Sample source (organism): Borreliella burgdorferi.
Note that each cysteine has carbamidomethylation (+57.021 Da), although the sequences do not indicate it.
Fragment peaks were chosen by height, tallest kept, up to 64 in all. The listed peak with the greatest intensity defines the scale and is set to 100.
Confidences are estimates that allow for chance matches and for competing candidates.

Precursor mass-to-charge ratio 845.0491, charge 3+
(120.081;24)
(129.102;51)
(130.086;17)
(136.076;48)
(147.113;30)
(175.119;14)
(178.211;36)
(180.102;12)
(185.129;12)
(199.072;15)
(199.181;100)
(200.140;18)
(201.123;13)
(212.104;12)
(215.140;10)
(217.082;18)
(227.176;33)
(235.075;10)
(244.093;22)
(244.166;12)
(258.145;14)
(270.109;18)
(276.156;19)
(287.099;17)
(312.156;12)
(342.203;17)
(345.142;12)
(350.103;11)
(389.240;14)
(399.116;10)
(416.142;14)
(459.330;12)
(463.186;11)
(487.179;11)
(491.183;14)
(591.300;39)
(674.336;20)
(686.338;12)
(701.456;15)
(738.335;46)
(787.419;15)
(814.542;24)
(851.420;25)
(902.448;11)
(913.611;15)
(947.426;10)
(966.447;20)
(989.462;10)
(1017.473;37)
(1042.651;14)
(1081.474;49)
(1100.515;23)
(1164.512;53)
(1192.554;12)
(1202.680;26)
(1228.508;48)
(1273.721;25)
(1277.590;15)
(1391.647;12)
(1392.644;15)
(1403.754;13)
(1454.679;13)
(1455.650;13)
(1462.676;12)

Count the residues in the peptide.
A total of 23 residues.

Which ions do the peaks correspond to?
147.113  y(1) +K
276.156  y(2) +E
389.240  y(3) +L
591.300  y(5) +SD
738.335  y(6) +M(+15.99)
851.420  y(7) +I
966.447  y(8) +D
1081.474  y(9) +D
1228.508  y(10) +M(+15.99)
1455.650  y(12) +NI
227.176  b(2) +LI
342.203  b(3) +D
686.338  b(7)
1192.554  b(12)
129.102  y(1)-H2O
130.086  y(1)-NH3
258.145  y(2)-H2O
674.336  y(6)-CH4SO
787.419  y(7)-CH4SO
902.448  y(8)-CH4SO
1017.473  y(9)-CH4SO
1164.512  y(10)-CH4SO
1277.590  y(11)-CH4SO
1391.647  y(12)-CH4SO
1462.676  y(13)-CH4SO
989.462  b(10)-H2O
199.181  a(2)
199.072  internal-DT-H2O
217.082  internal-DT
235.075  internal-M(+15.99)S
244.093  internal-AGD
345.142  internal-DTAG
350.103  internal-M(+15.99)SD
463.186  internal-DIM(+15.99)S
491.183  internal-IM(+15.99)DD
136.076  imm(Y)
1392.644  y(12)-CH4SO M+1

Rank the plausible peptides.
LIDTAGDYGTANIM(+15.99)DDIM(+15.99)SDLEK (prob. 99%)

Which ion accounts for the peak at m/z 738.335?
m/z 738.335: y(6), the last 6 residues (MSDLEK), charge 1+.

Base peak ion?
Ion a(2) is the peak at m/z 199.181: the first 2 residues (LI), charge 1+, minus CO.